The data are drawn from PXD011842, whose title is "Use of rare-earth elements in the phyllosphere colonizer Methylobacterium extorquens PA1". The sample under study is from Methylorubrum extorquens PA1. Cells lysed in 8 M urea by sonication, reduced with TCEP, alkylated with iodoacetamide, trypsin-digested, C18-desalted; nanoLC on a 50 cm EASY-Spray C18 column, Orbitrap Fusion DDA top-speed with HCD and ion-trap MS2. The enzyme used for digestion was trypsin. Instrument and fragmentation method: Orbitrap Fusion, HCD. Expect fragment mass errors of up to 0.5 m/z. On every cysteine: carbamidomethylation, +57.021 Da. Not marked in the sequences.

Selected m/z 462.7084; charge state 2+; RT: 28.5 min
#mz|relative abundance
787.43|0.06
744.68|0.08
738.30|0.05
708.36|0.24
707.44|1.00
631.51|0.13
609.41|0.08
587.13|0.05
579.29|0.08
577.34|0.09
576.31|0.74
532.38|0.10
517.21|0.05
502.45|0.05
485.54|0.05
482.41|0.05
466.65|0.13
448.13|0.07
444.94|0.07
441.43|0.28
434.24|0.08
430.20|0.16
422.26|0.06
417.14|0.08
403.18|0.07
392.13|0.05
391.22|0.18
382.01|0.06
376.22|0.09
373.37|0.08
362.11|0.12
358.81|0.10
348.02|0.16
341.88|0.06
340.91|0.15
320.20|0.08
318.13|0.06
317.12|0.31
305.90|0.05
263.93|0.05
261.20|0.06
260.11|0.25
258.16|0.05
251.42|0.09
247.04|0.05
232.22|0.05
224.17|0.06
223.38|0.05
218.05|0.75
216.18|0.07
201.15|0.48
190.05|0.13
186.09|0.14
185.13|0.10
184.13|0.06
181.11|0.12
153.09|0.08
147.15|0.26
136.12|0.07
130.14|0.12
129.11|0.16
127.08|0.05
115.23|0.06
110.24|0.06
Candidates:
1. GCMGQMLK, probability 99%
Modifications: only the fixed ones | Formula: C36H65N11O11S3 | Mass error: -0.5 ppm | Share of listed intensity explained: 45% | Bonds covered: 5 of 7 | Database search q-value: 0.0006 | Precursor neutral mass: 923.402 Da
Labelled peaks: y6 = 707.44, b2 = 218.05, y5 = 576.31, y1 = 147.15, y2 or y4++ = 260.11, y6 M+1 = 708.36, y3 = 391.22, y1-H2O = 129.11, a2 = 190.05, y5 M+1 = 577.34, y7++ = 434.24, y3 M+1 = 392.13, b5-NH3 = 517.21